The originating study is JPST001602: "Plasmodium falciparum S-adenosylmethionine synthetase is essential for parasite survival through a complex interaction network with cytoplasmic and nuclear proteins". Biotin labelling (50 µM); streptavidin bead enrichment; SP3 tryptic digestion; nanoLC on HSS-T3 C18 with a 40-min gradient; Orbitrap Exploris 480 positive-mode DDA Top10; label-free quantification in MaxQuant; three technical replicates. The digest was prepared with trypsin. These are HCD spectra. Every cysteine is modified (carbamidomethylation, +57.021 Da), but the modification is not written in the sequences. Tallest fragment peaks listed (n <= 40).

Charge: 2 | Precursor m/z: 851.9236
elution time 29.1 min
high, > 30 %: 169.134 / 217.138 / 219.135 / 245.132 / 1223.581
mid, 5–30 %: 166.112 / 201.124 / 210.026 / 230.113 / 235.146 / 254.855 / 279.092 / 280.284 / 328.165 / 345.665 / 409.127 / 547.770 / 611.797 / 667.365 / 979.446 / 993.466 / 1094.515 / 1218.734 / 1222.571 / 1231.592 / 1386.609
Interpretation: IMYDNKVETQYVTV - very likely, 90%
Modified residues: none | Molecular formula: C76H119N17O25S | Monoisotopic mass: 1701.8284 Da | Precursor error: +2.5 ppm | Bond coverage: 5 of 13 | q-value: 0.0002 | Neutral mass: 1701.833 Da
Assignments:
y2 +TV 219.135
b2 +IM 245.132
b8 993.466
b9 +T 1094.515
b9 2+ 547.770
b10 +Q 1222.571
b10 2+ 611.797
y2-H2O 201.124
a2 217.138
TQ internal 230.113
b10 isotope 1223.581